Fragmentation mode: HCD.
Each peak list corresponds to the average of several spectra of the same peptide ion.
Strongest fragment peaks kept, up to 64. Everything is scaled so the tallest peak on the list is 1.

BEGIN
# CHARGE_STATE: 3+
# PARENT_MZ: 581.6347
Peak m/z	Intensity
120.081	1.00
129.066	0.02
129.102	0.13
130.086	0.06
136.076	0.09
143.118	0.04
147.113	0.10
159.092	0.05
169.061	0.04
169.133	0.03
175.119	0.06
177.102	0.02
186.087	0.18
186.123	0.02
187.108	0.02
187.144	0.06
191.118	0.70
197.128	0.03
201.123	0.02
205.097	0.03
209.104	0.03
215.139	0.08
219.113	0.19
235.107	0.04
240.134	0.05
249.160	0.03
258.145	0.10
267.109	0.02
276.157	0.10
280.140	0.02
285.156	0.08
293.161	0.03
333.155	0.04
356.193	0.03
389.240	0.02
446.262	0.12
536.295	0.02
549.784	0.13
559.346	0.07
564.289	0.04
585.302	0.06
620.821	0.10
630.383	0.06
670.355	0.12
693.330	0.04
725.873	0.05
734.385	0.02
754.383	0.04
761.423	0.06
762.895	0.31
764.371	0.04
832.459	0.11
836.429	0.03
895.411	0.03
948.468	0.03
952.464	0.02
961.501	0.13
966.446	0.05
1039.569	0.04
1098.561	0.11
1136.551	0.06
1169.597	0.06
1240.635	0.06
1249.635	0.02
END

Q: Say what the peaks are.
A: 120.081: F immonium, 129.102: y1-H2O, 130.086: y1-NH3, 147.113: y1, 177.102: FG-CO internal, 186.087: GQ internal, 191.118: a2, 205.097: FG internal, 209.104: AH internal, 219.113: b2, 258.145: y2-H2O, 267.109: HE internal, 276.157: y2, 280.140: AAH internal, 285.156: GQV internal, 333.155: FGQ internal, 356.193: GQVA internal, 389.240: y3, 446.262: y4, 549.784: y10++, 559.346: y5, 585.302: y11++, 620.821: y12++, 630.383: y6, 670.355: y13++, 754.383: y15-NH3++, 761.423: y7, 762.895: y15++, 832.459: y8, 836.429: y16++, 961.501: y9, 1098.561: y10, 1169.597: y11, 1240.635: y12

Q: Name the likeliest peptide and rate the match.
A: AFGQVAAHEAMALGIEK (high, 99%)

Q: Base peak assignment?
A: Assignment for m/z 120.081: F immonium, i.e. the immonium ion of phenylalanine.

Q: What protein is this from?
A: Hydroxycarboxylate dehydrogenase B (hcxB, P30178), residues 88 to 104.

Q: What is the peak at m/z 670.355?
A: m/z 670.355 is due to y13++, that is, the last 13 residues (VAAHEAMALGIEK), charge 2+.

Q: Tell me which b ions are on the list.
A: b2.